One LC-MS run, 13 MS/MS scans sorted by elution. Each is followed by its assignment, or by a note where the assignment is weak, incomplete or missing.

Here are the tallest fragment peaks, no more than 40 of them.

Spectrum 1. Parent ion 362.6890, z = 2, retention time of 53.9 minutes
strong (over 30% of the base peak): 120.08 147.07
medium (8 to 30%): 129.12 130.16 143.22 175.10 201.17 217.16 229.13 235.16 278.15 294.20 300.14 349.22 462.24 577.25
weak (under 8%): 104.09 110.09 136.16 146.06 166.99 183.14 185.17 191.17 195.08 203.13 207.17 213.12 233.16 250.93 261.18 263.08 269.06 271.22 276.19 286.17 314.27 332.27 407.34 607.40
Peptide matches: unidentified
Measured neutral mass: 723.363 Da

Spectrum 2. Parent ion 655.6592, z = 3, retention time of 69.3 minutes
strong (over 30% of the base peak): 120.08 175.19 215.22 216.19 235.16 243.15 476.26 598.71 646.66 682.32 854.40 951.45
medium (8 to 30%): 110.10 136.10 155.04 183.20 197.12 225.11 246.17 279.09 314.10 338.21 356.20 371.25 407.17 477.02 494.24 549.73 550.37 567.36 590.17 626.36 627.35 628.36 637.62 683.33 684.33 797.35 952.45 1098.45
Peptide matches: no confident match
Measured neutral mass: 1963.956 Da

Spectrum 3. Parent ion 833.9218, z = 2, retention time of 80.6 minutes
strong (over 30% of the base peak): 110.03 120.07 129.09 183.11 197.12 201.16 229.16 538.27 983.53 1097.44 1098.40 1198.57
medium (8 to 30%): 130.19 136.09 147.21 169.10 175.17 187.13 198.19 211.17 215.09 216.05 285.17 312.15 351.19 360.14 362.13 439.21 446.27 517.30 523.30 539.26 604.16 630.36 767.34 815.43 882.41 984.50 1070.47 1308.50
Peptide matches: unknown
Measured neutral mass: 1665.829 Da

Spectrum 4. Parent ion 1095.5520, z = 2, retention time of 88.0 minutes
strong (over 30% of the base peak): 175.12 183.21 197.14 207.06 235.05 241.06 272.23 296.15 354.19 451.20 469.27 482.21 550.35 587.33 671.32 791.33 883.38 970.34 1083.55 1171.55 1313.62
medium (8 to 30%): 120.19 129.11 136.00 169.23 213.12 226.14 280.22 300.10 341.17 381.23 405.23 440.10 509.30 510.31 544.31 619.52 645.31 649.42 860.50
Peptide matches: no peptide assigned
Measured neutral mass: 2189.089 Da

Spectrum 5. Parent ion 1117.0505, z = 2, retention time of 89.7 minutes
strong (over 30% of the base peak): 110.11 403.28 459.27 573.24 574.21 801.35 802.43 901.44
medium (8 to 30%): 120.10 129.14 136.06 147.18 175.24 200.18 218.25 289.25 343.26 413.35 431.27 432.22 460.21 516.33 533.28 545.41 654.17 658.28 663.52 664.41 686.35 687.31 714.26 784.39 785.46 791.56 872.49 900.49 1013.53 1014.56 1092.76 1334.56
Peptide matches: no confident match
Measured neutral mass: 2232.086 Da

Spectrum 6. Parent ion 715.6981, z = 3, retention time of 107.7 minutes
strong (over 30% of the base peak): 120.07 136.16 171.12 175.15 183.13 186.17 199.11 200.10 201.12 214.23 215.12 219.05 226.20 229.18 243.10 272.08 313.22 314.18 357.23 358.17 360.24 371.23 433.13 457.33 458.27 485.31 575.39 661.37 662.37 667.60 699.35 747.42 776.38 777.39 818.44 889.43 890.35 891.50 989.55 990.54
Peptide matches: none found
Measured neutral mass: 2144.072 Da

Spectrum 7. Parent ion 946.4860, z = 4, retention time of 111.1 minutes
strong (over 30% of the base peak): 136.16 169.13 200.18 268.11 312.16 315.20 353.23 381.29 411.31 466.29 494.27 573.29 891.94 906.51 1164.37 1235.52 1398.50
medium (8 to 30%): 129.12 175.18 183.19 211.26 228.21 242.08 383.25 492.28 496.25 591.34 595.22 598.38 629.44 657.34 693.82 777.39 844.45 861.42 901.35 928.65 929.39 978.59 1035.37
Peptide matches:
1. QQEALGMVETKGLTAAIEAADAMVKSANVM[Oxidation]LVGYEK | doubtful
2. QQEALGM[Oxidation]VETKGLTAAIEAADAMVKSANVMLVGYEK | doubtful
3. QQEALGMVETKGLTAAIEAADAM[Oxidation]VKSANVMLVGYEK | doubtful
Measured neutral mass: 3781.915 Da
Peak assignments, taking the likeliest candidate:
ion	m/z
y1-H2O or b2++	129.12
Imm-Y	136.16
y4	496.25
y5	595.22
b13++	693.82

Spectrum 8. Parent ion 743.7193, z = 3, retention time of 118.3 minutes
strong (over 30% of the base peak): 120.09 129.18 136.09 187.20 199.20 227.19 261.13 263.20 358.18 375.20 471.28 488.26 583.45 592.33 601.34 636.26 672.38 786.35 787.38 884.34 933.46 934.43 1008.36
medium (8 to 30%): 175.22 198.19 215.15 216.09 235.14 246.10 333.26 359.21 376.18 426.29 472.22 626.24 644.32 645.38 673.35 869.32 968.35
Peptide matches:
1. YPFTAMTGVNTLFNALLNNK | fairly confident
Formula: C102H157N25O29S | Bonds covered: 9 of 19 | Measured neutral mass: 2228.136 Da
Peak assignments:
ion	m/z
Imm-F	120.09
Imm-Y	136.09
y2 or b2	261.13
y3	375.20
y4	488.26
b11-H2O++ or y5-H2O	583.45
b11++	592.33
y5	601.34
y6	672.38
y7	786.35
b8	869.32
y8	933.46
y8 13C	934.43
b9	968.35

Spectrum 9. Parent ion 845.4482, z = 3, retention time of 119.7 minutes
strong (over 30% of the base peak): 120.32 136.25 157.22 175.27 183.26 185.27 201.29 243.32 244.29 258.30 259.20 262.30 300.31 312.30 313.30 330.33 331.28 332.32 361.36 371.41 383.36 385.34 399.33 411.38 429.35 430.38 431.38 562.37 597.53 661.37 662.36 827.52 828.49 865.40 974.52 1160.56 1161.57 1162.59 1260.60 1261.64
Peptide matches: unidentified
Measured neutral mass: 2533.323 Da

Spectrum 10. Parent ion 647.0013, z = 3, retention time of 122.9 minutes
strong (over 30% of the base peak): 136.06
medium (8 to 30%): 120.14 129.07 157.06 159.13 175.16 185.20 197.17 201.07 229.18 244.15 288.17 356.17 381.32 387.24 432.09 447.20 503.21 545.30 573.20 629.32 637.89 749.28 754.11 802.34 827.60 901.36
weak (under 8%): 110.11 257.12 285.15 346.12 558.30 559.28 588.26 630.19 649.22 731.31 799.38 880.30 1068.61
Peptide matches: unknown
Measured neutral mass: 1937.982 Da

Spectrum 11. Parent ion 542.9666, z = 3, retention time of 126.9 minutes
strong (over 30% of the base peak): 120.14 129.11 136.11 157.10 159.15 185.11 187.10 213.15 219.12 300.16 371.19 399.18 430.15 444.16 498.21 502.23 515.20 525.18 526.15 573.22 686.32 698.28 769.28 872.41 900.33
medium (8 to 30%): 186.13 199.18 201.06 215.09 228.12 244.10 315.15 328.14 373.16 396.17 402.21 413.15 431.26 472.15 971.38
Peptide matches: none found
Measured neutral mass: 1625.878 Da

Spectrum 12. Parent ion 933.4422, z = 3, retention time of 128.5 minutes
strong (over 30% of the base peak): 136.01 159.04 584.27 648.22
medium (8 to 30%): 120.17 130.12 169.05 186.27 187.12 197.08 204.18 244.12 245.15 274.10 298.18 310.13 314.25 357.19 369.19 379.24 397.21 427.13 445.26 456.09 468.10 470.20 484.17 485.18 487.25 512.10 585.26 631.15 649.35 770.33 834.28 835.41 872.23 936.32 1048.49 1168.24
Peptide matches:
1. EDGGDMADTLYPVLSWLTWPM[Oxidation]SIGK | fairly confident
Formula: C126H188N28O40S2 | Bonds covered: 5 of 24 | Measured neutral mass: 2797.305 Da
Peak assignments:
ion	m/z
y1-NH3	130.12
Imm-Y	136.01
Imm-W	159.04
y2-NH3	187.12
y2	204.18
a3	274.10
b5-H2O	456.09
y6	648.22
y6 13C	649.35
y7	834.28
y7 13C	835.41
y9	1048.49
b11	1168.24

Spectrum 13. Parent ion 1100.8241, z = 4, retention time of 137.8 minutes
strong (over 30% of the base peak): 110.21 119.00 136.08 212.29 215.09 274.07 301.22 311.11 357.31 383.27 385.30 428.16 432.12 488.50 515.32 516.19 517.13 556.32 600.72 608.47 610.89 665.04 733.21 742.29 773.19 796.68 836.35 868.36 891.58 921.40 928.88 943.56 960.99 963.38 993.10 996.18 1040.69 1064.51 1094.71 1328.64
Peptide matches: unassigned
Measured neutral mass: 4399.267 Da

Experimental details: Sampled organism(s): Salmonella phage SPN3US. The study asks whether mass spectrometry can characterise the proteome of the giant Salmonella phage SPN3US during liquid infection of Salmonella Typhimurium. Cultures were infected with phage or mock-infected with buffer and sampled at several time points after infection. Whole-cell proteins were separated by SDS-PAGE and each lane was cut into slices for LC-MS/MS. enzyme=trypsin. The measurements were made on Orbitrap Fusion Lumos. Fragment m/z values are accurate only to about 0.5.